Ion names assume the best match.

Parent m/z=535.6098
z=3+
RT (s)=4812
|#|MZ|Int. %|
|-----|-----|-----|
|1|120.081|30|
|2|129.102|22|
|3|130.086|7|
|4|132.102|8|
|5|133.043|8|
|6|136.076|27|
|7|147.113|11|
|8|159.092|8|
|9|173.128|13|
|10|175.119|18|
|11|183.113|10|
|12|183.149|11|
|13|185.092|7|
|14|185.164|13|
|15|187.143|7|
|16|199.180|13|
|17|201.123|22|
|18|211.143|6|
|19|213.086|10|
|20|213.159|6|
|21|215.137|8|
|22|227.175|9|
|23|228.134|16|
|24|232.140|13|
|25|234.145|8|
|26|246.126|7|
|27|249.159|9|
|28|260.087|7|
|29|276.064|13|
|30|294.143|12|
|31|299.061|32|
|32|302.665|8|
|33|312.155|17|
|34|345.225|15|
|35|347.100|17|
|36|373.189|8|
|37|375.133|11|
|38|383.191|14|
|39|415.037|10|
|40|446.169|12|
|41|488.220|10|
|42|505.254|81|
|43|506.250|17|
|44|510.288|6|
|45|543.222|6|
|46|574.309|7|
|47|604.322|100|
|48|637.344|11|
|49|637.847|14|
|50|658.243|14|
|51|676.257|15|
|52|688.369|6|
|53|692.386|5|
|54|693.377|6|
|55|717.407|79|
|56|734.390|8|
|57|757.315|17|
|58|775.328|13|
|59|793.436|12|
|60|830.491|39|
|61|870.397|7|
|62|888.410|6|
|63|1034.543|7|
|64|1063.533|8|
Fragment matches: 175.119 -> y1 +R; 232.140 -> y2 +G; 345.225 -> y3 +I; 505.254 -> y4 +C[Carbamidomethyl]; 604.322 -> y5 +V; 302.665 -> y5(2+); 717.407 -> y6 +L; 830.491 -> y7 +L; 676.257 -> b6; 775.328 -> b7 +V; 888.410 -> b8 +L; 213.086 -> b2-18; 312.155 -> b3-18; 383.191 -> b4-18; 543.222 -> b5-18; 658.243 -> b6-18; 757.315 -> b7-18; 870.397 -> b8-18; 173.128 -> internal TV-28; 183.113 -> internal TV-18; 185.164 -> internal VL-28; 199.180 -> internal LL-28; 201.123 -> internal TV; 213.159 -> internal VL; 227.175 -> internal LL; 276.064 -> internal C[Carbamidomethyl]D; 347.100 -> internal AC[Carbamidomethyl]D; 373.189 -> internal LVC[Carbamidomethyl]; 375.133 -> internal C[Carbamidomethyl]DV; 446.169 -> internal VAC[Carbamidomethyl]D; 488.220 -> internal C[Carbamidomethyl]DVL; 133.043 -> imm(C(cam))
Candidate: ETVAC[Carbamidomethyl]DVLLVC[Carbamidomethyl]IGR (0.99)
Modified residues: carbamidomethylation on C5 and carbamidomethylation on C11
Formula: C67H117N19O22S2
Error: +0.9 ppm
Bonds covered: 8 of 13
Source protein: Dihydrolipoyl dehydrogenase (A0A7M7G3F1)
Position in protein: 301-314
Taxon: Nasonia vitripennis
Residues whose order the peaks leave open: E1-D6

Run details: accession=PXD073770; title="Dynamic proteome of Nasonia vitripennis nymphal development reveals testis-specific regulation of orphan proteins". Source species: Nasonia vitripennis. Digestion protease: trypsin. Mass spectrometer used: Q Exactive HF.